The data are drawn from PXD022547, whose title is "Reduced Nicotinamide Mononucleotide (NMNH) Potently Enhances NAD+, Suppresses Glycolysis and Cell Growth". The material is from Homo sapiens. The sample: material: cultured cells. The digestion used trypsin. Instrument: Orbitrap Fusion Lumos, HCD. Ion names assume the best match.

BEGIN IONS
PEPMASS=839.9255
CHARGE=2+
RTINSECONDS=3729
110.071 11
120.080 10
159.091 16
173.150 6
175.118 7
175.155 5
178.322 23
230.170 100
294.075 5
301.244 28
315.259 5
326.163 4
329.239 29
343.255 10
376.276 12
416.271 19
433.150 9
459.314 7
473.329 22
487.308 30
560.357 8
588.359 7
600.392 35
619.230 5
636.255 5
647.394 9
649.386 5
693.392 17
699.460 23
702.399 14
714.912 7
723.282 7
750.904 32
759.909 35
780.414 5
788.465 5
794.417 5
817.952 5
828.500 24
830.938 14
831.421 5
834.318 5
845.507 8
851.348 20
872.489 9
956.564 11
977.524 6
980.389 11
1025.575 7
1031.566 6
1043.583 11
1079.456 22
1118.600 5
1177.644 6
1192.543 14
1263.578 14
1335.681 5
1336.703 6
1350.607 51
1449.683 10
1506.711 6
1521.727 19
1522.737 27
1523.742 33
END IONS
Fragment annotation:
m/z 294.075: y2
m/z 636.255: y4
m/z 723.282: y5
m/z 851.348: y6
m/z 980.389: y7
m/z 1079.456: y8
m/z 1192.543: y9
m/z 1263.578: y10
m/z 1350.607: y11
m/z 329.239: b1
m/z 416.271: b2
m/z 487.308: b3
m/z 600.392: b4
m/z 699.460: b5
m/z 828.500: b6
m/z 956.564: b7
m/z 1043.583: b8
m/z 693.392: b10(2+)
m/z 750.904: b11(2+)
m/z 433.150: y3-NH3
m/z 619.230: y4-NH3
m/z 834.318: y6-NH3
m/z 1025.575: b8-H2O
m/z 301.244: a1
m/z 459.314: a3
m/z 159.091: immonium W
m/z 230.170: intact tag
Proposed sequence: (tmt)-VSAIVEQSWRDC(cam) - confident
Modifications: a TMT 6/10/11-plex tag on the N-terminus and carbamidomethylation on C12 | Formula: C69[13C]4H116N19[15N]O23S | Calculated monoisotopic mass: 1677.8347 Da | Mass error: +1.0 ppm | Intensity explained: 59% | Backbone bonds with an ion: 10 of 11 | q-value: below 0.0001 | Species: Homo sapiens | Precursor neutral mass: 1677.836 Da | Residues the ladder does not order: W9-R10